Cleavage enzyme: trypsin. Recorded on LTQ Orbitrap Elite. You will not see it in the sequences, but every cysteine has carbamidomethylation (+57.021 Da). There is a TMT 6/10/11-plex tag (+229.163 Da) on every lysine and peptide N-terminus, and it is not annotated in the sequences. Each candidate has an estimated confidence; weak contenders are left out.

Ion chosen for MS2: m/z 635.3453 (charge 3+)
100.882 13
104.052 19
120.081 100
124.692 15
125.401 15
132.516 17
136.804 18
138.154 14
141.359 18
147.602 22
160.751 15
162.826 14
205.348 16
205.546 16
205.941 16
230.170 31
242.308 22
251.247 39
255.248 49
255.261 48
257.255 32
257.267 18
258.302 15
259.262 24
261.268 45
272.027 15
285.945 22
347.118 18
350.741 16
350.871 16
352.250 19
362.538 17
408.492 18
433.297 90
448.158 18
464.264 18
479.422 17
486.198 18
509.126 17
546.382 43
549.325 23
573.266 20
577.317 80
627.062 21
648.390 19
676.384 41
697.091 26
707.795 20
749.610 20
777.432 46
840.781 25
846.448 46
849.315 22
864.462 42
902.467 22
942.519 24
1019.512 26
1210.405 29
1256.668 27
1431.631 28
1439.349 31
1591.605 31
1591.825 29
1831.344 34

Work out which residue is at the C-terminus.
K, that is, lysine.

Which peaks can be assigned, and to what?
433.297  y(2)
546.382  y(3)
577.317  b(3)
676.384  b(4)
777.432  b(5)
864.462  b(6)
846.448  b(6)-H2O
549.325  a(3)
648.390  a(4)
104.052  imm. M
120.081  imm. F
230.170  whole tag

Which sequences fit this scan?
AFEVTSMFSELGK, probability 0.99

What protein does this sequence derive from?
Endothelin-converting enzyme 1 (MGAL_10B047999, A0A8B6EW32), residues 575 to 587.